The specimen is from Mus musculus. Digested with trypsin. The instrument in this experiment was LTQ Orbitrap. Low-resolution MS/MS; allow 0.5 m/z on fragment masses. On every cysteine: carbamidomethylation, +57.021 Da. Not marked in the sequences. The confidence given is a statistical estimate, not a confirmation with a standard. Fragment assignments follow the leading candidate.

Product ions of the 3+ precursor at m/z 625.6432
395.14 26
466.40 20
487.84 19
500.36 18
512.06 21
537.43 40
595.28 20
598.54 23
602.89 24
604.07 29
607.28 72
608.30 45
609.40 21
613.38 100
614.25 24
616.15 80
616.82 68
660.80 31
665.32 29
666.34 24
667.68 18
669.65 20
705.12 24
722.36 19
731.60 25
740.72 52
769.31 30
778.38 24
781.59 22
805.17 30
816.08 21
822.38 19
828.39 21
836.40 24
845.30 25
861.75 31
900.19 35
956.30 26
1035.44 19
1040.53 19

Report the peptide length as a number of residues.
17 amino acid residues.

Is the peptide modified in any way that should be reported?
Yes. Reportable: a heavy SILAC label on K17.

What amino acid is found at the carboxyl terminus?
Lysine, K.

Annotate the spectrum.
395.14 -> y3 +EIK[+6.0201]; 466.40 -> y4 +A; 537.43 -> y5 +A; 769.31 -> y7 +TM; 900.19 -> y8 +M; 845.30 -> y15++; 828.39 -> b8; 604.07 -> b11++ +FMT; 669.65 -> b12++ +M; 705.12 -> b13++ +A; 740.72 -> b14++ +A; 805.17 -> b15++ +E; 861.75 -> b16++ +I; 595.28 -> b11-H2O++; 660.80 -> b12-H2O++

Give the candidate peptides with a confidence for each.
NATNVEQAFMTMAAEIK[+6.0201] (prob. 99%)

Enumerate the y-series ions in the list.
y3, y4, y5, y7, y8 and y15.

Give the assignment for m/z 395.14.
It is y3 at m/z 395.14: the last 3 residues (EIK), charge 1+.

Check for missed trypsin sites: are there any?
It has none.

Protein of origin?
Ras-related protein Rab-1B (Rab1b, Q9D1G1), residues 154 to 170.